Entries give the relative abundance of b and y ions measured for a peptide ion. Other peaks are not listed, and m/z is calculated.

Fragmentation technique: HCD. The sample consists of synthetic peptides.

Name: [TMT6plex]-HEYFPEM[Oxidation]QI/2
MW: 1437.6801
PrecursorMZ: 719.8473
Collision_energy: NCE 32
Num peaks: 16
260.160 9 y2
367.229 11 b1
403.705 10 b4++
407.196 12 y3
452.232 5 b5++
496.272 22 b2
516.753 19 b6++
590.271 10 b7++
633.291 18 y5
654.300 2 b8++
659.335 48 b3
780.360 2 y6
806.403 100 b4
903.456 2 b5
1032.499 24 b6
1179.534 8 b7

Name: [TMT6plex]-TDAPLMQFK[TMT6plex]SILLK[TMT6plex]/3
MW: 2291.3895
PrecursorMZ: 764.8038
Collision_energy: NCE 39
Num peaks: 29
331.218 14 b1
376.276 51 y1
446.245 100 b2
489.360 30 y2
517.282 44 b3
580.413 13 y6++
602.444 30 y3
614.335 5 b4
653.947 13 y7++
715.528 12 y4
717.976 13 y8++
727.419 20 b5
745.926 29 b9++
783.496 10 y9++
789.442 23 b10++
802.560 26 y5
840.038 2 y10++
845.984 21 b11++
858.459 12 b6
888.565 35 y11++
902.526 20 b12++
924.083 34 y12++
959.068 10 b13++
981.597 10 y13++
986.518 8 b7
1133.586 3 b8
1159.818 3 y6
1306.886 2 y7
1434.945 1 y8

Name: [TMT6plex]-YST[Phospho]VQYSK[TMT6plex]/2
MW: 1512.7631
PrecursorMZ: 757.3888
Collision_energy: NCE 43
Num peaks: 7
376.276 63 y1
393.234 100 b1
463.308 74 y2
480.266 36 b2
626.371 53 y3
754.430 29 y4
853.498 14 y5

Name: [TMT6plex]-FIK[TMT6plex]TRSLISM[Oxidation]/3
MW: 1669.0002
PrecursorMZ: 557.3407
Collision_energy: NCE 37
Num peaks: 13
166.053 67 y1
253.085 67 y2
377.239 39 b1
424.294 44 b3++
474.818 28 b4++
490.323 17 b2
552.868 22 b5++
596.384 22 b6++
647.392 17 y9++
652.926 100 b7++
709.468 72 b8++
752.984 56 b9++
1293.776 33 y9

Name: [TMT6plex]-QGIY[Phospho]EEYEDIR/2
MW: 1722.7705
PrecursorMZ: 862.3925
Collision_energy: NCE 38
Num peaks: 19
175.119 23 y1
288.203 100 y2
358.229 18 b1
403.230 6 y3
415.250 10 b2
528.334 13 b3
532.273 2 y4
695.336 6 y5
771.364 3 b4
824.378 3 y6
900.407 5 b5
953.421 2 y7
1029.449 8 b6
1192.512 3 b7
1196.451 2 y8
1321.555 2 b8
1366.556 5 y10
1436.582 9 b9
1549.666 2 b10

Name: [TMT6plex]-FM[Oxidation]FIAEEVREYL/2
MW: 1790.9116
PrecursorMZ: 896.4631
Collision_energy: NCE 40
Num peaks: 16
132.102 8 y1
295.165 12 y2
377.239 82 b1
524.274 21 b2
580.309 20 y4
671.342 18 b3
679.377 100 y5
784.427 20 b4
808.420 68 y6
855.464 16 b5
937.463 7 y7
984.506 10 b6
1008.500 36 y8
1113.549 12 b7
1121.584 18 y9
1268.652 27 y10

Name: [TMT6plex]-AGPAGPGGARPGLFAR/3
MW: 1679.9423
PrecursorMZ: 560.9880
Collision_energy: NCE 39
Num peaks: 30
120.081 19 F immonium
175.119 90 y1
246.156 8 y2
301.207 35 b1
330.695 15 y6++
358.229 55 b2
393.224 8 y3
408.746 3 y7++
444.264 4 y8++
455.282 2 b3
472.775 3 y9++
501.286 2 y10++
506.309 4 y4
511.291 33 b10++
526.319 41 b4
549.812 11 y11++
563.330 11 y5
578.323 16 y12++
583.340 99 b5
588.328 10 b12++
613.841 3 y13++
644.870 33 b13++
660.383 100 y6
662.368 29 y14++
690.878 58 y15++
718.404 38 b14++
737.414 9 b7
753.923 35 b15++
794.436 9 b8
865.473 7 b9

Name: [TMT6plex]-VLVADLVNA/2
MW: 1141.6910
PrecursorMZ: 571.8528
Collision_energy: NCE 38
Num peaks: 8
204.098 14 y2
329.239 7 b1
442.323 13 b2
541.391 17 b3
612.428 8 b4
727.455 100 b5
840.539 36 b6
939.608 4 b7

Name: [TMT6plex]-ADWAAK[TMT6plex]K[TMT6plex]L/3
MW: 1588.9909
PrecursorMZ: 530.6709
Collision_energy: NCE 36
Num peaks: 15
132.102 4 y1
301.207 16 b1
416.234 70 b2
423.812 6 y3++
459.331 14 y4++
489.360 15 y2
494.850 15 y5++
551.326 8 b6++
587.889 100 y6++
602.314 10 b3
645.403 24 y7++
673.351 8 b4
744.388 5 b5
846.618 4 y3
917.655 4 y4

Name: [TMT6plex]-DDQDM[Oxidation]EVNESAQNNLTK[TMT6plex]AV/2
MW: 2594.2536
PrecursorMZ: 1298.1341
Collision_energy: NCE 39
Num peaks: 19
345.197 34 b1
460.224 97 b2
546.381 36 y3
588.283 22 b3
647.429 38 y4
703.310 100 b4
760.513 15 y5
850.345 4 b5
874.556 12 y6
979.388 10 b6
988.599 15 y7
1078.456 6 b7
1116.657 9 y8
1187.695 9 y9
1192.499 3 b8
1274.727 9 y10
1403.769 4 y11
1517.812 4 y12
1616.880 2 y13

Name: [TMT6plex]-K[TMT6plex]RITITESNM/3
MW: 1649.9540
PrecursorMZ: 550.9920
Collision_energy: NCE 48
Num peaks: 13
150.058 100 y1
264.101 13 y2
294.218 15 b1++
351.133 8 y3
372.268 42 b2++
428.810 13 b3++
479.334 48 b4++
535.876 27 b5++
586.400 37 b6++
587.428 16 b1
650.921 35 b7++
694.437 6 b8++
957.661 3 b4

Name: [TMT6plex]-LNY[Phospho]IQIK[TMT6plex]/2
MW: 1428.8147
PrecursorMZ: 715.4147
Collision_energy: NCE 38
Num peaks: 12
343.254 50 b1
376.276 100 y1
457.297 31 b2
489.360 31 y2
617.418 28 y3
700.327 23 b3
730.502 12 y4
813.411 14 b4
941.469 21 b5
973.532 5 y5
1054.554 10 b6
1087.575 8 y6

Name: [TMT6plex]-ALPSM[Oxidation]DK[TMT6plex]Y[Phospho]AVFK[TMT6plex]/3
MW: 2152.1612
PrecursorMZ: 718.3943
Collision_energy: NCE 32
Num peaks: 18
301.207 41 b1
376.276 24 y1
414.291 79 b2
523.344 19 y2
609.352 8 b7++
622.413 9 y3
647.372 100 y6++
693.450 8 y4
704.886 11 y7++
730.867 5 b8++
766.385 6 b9++
778.403 3 y8++
815.919 6 b10++
860.439 13 b6
870.446 29 y10++
889.454 3 b11++
926.988 7 y11++
936.479 4 y5